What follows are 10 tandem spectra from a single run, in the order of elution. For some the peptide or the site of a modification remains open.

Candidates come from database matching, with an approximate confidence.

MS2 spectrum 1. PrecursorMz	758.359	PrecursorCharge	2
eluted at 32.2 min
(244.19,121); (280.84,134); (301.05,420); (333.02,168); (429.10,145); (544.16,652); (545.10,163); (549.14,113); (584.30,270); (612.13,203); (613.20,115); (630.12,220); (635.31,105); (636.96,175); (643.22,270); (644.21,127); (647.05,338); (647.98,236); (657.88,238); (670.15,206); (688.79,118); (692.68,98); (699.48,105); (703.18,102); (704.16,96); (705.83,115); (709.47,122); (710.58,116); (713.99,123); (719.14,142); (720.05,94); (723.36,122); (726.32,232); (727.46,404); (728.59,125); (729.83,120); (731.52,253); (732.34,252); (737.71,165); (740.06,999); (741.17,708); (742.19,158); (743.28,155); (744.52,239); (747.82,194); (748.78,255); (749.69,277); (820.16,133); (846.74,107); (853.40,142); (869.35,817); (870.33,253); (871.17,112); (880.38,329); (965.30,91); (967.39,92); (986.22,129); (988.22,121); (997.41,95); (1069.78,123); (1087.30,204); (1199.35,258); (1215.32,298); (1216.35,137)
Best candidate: MADSGGQPQ[+0.9840]LTQPGK [very likely]; or MADSGGQPQLTQ[+0.9840]PGK [long shot]
Modifications: deamidation on Q9
Annotated peaks, assuming the first: 301.05 [y(3)], 429.10 [y(4)], 643.22 [y(6)], 869.35 [y(8)], 997.41 [y(9)], 692.68 [y(14)++], 647.05 [b(7)], 986.22 [b(10)], 1087.30 [b(11)], 1215.32 [b(12)], 630.12 [b(7)-NH3], 644.21 [y(6) isotope], 870.33 [y(8) isotope], 1216.35 [b(12) isotope]

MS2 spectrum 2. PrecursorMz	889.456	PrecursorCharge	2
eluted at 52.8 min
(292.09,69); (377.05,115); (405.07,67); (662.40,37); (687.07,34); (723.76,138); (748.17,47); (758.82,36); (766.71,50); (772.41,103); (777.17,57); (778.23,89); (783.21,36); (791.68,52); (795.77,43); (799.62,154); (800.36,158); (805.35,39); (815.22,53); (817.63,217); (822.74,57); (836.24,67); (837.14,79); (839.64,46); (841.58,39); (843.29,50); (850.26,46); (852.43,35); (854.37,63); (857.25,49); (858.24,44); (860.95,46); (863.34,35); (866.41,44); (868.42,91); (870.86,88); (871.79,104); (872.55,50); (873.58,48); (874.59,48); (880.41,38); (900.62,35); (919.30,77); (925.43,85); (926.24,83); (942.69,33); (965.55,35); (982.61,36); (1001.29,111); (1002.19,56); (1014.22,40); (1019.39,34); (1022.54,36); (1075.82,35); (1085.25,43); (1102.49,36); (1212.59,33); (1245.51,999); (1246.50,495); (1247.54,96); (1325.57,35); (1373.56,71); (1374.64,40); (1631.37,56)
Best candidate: YAGLKPEELPTCESLK [likely]
Annotated peaks: 777.17 [y(7)], 1019.39 [y(9)], 1245.51 [y(11)], 1373.56 [y(12)], 772.41 [y(14)++], 292.09 [b(3)], 405.07 [b(4)], 377.05 [a(4)], 1001.29 [b(9) or y(9)-H2O], 880.41 [prec-H2O++], 1246.50 [y(11) isotope], 1374.64 [y(12) isotope]

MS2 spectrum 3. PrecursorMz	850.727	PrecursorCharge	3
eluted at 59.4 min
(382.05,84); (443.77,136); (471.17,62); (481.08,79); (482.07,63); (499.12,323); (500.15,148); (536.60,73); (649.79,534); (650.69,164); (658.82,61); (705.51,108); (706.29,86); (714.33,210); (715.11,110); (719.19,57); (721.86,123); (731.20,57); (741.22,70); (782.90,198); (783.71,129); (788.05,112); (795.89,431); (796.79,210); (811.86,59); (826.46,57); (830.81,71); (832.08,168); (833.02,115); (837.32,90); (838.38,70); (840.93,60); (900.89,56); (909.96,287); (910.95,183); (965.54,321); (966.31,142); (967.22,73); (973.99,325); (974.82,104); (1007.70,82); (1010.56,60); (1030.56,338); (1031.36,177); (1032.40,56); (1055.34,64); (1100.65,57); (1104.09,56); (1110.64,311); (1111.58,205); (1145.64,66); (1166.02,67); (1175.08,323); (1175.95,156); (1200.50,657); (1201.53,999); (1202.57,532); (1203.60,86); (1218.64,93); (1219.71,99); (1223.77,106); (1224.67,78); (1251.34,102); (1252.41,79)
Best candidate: LSEC[+57.0215]LQEVYEPEWPGRDEANK as its M+1 isotope [very likely]
Modifications: carbamidomethylation on C4
Annotated peaks: 443.77 [y(8)++], 1201.53 [y(10)], 795.89 [y(13)++], 973.99 [y(16)++], 1030.56 [y(17)++], 1110.64 [y(18)++], 1175.08 [y(19)++], 1218.64 [y(20)++], 731.20 [b(6)], 705.51 [y(12)-H2O++], 1166.02 [y(19)-H2O++], 1100.65 [b(18)-H2O++], 649.79 [y(11)++ or y(16)+++], 1202.57 [y(10) isotope]

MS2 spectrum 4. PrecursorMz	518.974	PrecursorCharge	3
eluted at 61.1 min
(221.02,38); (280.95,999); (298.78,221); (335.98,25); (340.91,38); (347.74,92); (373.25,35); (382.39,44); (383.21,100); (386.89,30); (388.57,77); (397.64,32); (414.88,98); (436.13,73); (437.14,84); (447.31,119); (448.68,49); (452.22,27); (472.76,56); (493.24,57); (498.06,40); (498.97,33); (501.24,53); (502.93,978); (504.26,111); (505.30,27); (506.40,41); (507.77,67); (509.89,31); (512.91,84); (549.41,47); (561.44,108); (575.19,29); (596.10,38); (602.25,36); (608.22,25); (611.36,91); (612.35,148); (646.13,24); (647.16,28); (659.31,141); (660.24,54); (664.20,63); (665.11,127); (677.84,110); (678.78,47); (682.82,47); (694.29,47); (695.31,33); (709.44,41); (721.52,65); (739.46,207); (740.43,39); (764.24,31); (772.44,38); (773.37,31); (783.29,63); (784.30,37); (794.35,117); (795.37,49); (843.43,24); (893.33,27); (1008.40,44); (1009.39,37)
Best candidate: HGCTVLTALGTILKK [very likely]
Modifications: none
Annotated peaks: 501.24 [y(4)], 659.31 [y(6)], 772.44 [y(7)], 386.89 [y(7)++], 843.43 [y(8)], 472.76 [y(9)++], 709.44 [y(14)++], 498.06 [b(5)], 611.36 [b(6)], 783.29 [b(8)], 383.21 [b(8)-H2O++], 512.91 [prec-H2O+++], 660.24 [y(6) isotope], 784.30 [b(8) isotope]

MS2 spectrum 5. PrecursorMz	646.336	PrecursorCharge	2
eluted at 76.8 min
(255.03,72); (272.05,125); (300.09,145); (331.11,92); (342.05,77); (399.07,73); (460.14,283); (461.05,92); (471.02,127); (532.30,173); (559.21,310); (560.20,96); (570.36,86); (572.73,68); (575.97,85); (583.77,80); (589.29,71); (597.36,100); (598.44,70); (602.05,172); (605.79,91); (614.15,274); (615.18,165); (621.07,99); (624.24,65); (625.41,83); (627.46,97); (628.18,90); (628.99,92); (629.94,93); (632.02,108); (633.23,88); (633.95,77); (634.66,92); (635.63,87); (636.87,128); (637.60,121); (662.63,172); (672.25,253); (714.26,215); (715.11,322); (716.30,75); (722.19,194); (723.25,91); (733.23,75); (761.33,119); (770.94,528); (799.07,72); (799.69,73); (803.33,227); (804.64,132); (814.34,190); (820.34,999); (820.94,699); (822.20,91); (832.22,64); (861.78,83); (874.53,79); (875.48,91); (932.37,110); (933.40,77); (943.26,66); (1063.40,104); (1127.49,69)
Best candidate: EVMQ[+0.9840]MLVELAK [near certain]
Modifications: deamidation on Q4
Annotated peaks: 331.11 [y(3)], 460.14 [y(4)], 559.21 [y(5)], 672.25 [y(6)], 803.33 [y(7)], 932.37 [y(8)], 1063.40 [y(9)], 532.30 [y(9)++], 733.23 [b(6)], 832.22 [b(7)], 572.73 [y(10)-H2O++], 342.05 [b(3)-H2O], 471.02 [b(4)-H2O], 602.05 [b(5)-H2O], 715.11 [b(6)-H2O], 814.34 [b(7)-H2O], 943.26 [b(8)-H2O], 1127.49 [b(10)-H2O], 560.20 [y(5) isotope]

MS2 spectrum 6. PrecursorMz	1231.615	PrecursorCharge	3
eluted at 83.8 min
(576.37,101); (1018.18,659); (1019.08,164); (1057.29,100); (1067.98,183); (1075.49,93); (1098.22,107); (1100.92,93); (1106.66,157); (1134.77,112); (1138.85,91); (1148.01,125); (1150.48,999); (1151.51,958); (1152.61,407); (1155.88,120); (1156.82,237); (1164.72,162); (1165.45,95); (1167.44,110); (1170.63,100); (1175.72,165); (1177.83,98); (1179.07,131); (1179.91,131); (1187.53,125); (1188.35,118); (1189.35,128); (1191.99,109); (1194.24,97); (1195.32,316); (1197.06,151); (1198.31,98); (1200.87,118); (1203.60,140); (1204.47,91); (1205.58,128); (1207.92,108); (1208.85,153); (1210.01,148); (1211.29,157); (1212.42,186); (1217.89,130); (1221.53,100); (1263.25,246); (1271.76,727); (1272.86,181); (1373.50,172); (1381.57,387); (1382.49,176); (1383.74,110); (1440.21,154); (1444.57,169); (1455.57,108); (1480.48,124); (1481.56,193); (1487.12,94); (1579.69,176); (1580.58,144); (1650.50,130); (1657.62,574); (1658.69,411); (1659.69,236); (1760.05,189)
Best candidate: KC[+57.0215]LGELIC[+57.0215]TLNAANVPAGTEVVC[+57.0215]APPTAYIDFAR as its M+1 isotope [very likely]
Modifications: carbamidomethylation on C2, carbamidomethylation on C8 and carbamidomethylation on C23
Annotated peaks: 1150.48 [y(10)], 1221.53 [y(11)], 1381.57 [y(12)], 1480.48 [y(13)], 1579.69 [y(14)], 1018.18 [y(19)++], 1067.98 [y(20)++], 1195.32 [y(23)++], 1075.49 [b(9)], 1373.50 [b(12)], 1444.57 [b(13)], 1657.62 [b(15)], 1106.66 [b(21)++], 1155.88 [b(22)++], 1271.76 [b(24)++], 1650.50 [b(31)++], 1382.49 [y(12) isotope], 1580.58 [y(14) isotope], 1658.69 [b(15) isotope]

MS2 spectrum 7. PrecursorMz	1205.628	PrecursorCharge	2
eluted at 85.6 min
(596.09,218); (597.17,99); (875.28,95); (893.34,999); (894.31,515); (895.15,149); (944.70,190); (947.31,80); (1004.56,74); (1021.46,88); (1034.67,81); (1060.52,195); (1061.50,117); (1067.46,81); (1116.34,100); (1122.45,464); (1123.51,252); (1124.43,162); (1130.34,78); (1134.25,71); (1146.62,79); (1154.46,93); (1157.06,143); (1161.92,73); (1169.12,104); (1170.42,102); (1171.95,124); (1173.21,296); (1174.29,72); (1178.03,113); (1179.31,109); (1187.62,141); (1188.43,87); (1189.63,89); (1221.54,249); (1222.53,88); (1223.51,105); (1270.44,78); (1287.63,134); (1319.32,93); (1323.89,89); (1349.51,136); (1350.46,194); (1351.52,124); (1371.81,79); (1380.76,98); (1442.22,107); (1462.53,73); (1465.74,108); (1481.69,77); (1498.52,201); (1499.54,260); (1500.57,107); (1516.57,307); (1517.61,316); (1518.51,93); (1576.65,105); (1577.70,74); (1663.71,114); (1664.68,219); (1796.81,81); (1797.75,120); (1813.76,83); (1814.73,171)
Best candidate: LLDFGSLSNLQVTQPTVGMNFK as its M+1 isotope [very likely]
Modifications: none
Annotated peaks: 596.09 [y(5)], 893.34 [y(8)], 1021.46 [y(9)], 1122.45 [y(10)], 1221.54 [y(11)], 1349.51 [y(12)], 1462.53 [y(13)], 1576.65 [y(14)], 1663.71 [y(15)], 1034.67 [y(19)++], 947.31 [b(9)], 1060.52 [b(10)], 1287.63 [b(12)], 1516.57 [b(14)], 1813.76 [b(17)], 875.28 [y(8)-H2O], 1004.56 [y(9)-NH3], 1170.42 [b(11)-H2O], 1270.44 [b(12)-NH3], 1796.81 [b(17)-NH3], 597.17 [y(5) isotope], 894.31 [y(8) isotope], 1061.50 [b(10) isotope], 1123.51 [y(10) isotope], 1222.53 [y(11) isotope], 1517.61 [b(14) isotope], 1577.70 [y(14) isotope]

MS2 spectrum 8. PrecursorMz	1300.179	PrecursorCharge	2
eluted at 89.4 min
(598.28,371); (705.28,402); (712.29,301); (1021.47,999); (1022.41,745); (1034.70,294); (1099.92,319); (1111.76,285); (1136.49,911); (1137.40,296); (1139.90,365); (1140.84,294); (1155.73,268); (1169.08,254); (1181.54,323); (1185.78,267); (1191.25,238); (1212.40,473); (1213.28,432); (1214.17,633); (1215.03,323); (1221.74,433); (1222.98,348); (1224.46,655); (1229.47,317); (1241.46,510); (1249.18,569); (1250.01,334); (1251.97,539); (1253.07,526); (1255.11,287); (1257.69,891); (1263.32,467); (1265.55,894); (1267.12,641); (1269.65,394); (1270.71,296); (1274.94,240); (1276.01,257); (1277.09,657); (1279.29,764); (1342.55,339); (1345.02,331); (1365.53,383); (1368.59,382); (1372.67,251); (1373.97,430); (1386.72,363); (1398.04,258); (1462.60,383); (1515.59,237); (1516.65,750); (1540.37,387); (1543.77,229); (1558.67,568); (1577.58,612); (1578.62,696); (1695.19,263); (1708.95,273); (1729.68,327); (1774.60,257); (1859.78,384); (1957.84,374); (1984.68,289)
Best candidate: FGNPLLVQDVESYDPVLNPVLNR as its M+1 isotope [toss-up]; or FGNPLLVQ[+0.9840]DVESYDPVLNPVLNR [long shot]
Annotated peaks, assuming the first: 598.28 [y(5)], 712.29 [y(6)], 1021.47 [y(9)], 1136.49 [y(10)], 1386.72 [y(12)], 1515.59 [y(13)], 1729.68 [y(15)], 1212.40 [b(11)], 1462.60 [b(13)], 1577.58 [b(14)], 1022.41 [y(9) isotope], 1137.40 [y(10) isotope], 1213.28 [b(11) isotope], 1578.62 [b(14) isotope]

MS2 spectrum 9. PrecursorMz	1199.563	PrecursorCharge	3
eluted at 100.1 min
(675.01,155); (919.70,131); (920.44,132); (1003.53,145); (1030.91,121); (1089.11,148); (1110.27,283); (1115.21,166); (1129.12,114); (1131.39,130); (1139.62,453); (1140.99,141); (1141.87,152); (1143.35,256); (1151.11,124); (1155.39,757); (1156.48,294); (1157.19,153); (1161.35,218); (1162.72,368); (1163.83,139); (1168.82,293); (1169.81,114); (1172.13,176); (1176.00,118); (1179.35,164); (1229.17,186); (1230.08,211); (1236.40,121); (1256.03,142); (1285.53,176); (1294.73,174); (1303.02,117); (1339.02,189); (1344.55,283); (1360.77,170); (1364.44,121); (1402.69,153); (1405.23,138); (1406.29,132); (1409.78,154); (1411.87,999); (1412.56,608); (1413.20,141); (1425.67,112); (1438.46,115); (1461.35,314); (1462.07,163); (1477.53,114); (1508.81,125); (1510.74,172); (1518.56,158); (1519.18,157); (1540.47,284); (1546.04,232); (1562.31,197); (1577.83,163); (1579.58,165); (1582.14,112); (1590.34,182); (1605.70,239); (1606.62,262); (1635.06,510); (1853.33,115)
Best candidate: AGAEGSSN[+0.9840]VFSMFDQTQIQEFKEAFTVIDQNR as its M+1 isotope [toss-up]
Annotated peaks: 919.70 [y(15)++], 1155.39 [y(19)++], 1229.17 [y(20)++], 1294.73 [y(21)++], 1411.87 [y(23)++], 1461.35 [y(24)++], 1519.18 [y(25)++], 1562.31 [y(26)++], 1605.70 [y(27)++], 1139.62 [b(12)], 1303.02 [b(24)++], 1590.34 [b(29)++]

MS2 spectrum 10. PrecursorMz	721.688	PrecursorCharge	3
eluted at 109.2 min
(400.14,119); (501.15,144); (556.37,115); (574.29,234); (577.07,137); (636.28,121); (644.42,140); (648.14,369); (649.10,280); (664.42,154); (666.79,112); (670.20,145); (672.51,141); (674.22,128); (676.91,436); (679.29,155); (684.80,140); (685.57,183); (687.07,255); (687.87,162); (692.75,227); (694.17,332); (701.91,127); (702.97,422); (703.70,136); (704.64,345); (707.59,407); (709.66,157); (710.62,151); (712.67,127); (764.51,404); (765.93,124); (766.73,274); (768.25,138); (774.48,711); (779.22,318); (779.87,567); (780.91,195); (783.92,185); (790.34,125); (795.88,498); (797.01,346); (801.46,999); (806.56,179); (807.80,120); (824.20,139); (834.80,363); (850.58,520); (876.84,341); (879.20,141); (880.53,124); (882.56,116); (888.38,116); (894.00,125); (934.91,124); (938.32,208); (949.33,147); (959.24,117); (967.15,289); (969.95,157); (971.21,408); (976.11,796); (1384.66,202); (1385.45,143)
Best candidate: LVYMGLLGYCTGLMDNMLR [very likely]
Modifications: none
Annotated peaks: 648.14 [y(5)], 779.22 [y(6)], 949.33 [y(8)], 577.07 [y(10)++], 687.07 [y(12)++], 976.11 [y(17)++], 790.34 [b(7)], 636.28 [b(12)++], 1384.66 [b(13)], 692.75 [b(13)++], 938.32 [b(17)++]

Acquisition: The digesting enzyme was trypsin. Which fragmentation method? CID. Fragments were measured at unit resolution, so match them within 0.5 m/z.